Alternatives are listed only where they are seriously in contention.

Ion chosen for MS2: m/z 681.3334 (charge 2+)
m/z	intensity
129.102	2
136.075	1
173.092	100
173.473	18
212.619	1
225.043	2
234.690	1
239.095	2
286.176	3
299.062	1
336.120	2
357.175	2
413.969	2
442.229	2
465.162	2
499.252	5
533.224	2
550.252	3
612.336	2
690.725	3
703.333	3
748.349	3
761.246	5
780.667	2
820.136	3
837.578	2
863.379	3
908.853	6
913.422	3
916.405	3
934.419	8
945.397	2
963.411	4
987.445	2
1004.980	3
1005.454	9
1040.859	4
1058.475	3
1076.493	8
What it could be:
  YGDEIGLDAAALPG	firm
PTMs: none | Monoisotopic mass: 1360.6511 Da | Bond coverage: 8 of 13 | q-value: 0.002 | Source protein: Amino acid transporter heavy chain SLC3A2 (SLC3A2, P08195) | Protein's organism: Homo sapiens | Order not fixed by the main ion series: Y1-D3, I5-L7, P13-G14
What each peak is: 136.075 -> immonium Y; 173.092 -> y2; 286.176 -> y3; 336.120 -> b3; 357.175 -> int GLDA; 465.162 -> b4; 748.349 -> b7; 863.379 -> b8; 916.405 -> b9-18; 934.419 -> b9; 987.445 -> b10-18; 1005.454 -> b10; 1058.475 -> b11-18; 1076.493 -> b11

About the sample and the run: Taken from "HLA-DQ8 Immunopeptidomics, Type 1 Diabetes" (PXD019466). Taxonomy: Homo sapiens. Peptides presented by HLA-DQ8 were immunopurified from one EBV-transformed B lymphoblastoid cell line to identify linear, spliced and modified peptides. The design is a single sample split into HPLC fractions, with no comparison between conditions. Sample conditions: material: B lymphoblastoid cells (EBV-transformed), HLA-DQ8 immunopurified peptides; extract: anti-HLA-DQ immunoaffinity, acid elution. The peptides were analyzed without enzymatic digestion. MS/MS acquired on Orbitrap Fusion.